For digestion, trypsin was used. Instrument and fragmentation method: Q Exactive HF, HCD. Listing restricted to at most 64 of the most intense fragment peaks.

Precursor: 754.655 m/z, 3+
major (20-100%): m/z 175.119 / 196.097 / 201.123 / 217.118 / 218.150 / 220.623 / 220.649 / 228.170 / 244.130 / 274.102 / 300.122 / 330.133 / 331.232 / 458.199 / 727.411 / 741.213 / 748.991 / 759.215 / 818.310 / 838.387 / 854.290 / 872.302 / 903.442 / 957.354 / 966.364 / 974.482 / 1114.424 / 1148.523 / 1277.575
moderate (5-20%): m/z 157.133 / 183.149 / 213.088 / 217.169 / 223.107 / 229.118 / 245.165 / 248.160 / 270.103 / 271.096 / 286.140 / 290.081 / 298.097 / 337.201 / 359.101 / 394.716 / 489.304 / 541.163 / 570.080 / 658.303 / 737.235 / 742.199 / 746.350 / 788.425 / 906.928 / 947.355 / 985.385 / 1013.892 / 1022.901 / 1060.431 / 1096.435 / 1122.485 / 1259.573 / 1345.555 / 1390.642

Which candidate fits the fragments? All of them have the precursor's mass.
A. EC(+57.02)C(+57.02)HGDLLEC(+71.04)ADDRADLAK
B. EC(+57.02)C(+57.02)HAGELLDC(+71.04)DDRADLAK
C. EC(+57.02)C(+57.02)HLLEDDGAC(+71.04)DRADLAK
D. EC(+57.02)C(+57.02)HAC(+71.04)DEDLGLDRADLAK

A, that is, EC(+57.02)C(+57.02)HGDLLEC(+71.04)ADDRADLAK. Matched b and y ion counts: 19 for A, 12 for B, 10 for C and 10 for D.

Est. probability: 90%
Fragment assignments:
218.150	y(2)
331.232	y(3)
337.201	y(6)^2
788.425	y(7)
394.716	y(7)^2
903.442	y(8)
974.482	y(9)
1148.523	y(10)
1277.575	y(11)
1390.642	y(12)
838.387	y(15)^2
906.928	y(16)^2
290.081	b(2)
759.215	b(6)
872.302	b(7)
985.385	b(8)
1114.424	b(9)
966.364	b(16)^2
1022.901	b(17)^2
201.123	y(2)-NH3
1259.573	y(11)-H2O
741.213	b(6)-H2O
854.290	b(7)-H2O
1096.435	b(9)-H2O
957.354	b(16)-H2O^2
1013.892	b(17)-H2O^2
748.991	precursor-NH3^3
229.118	internal DL
270.103	internal C(+57.02)H-CO
286.140	internal GDL
298.097	internal C(+57.02)H
458.199	internal ADDR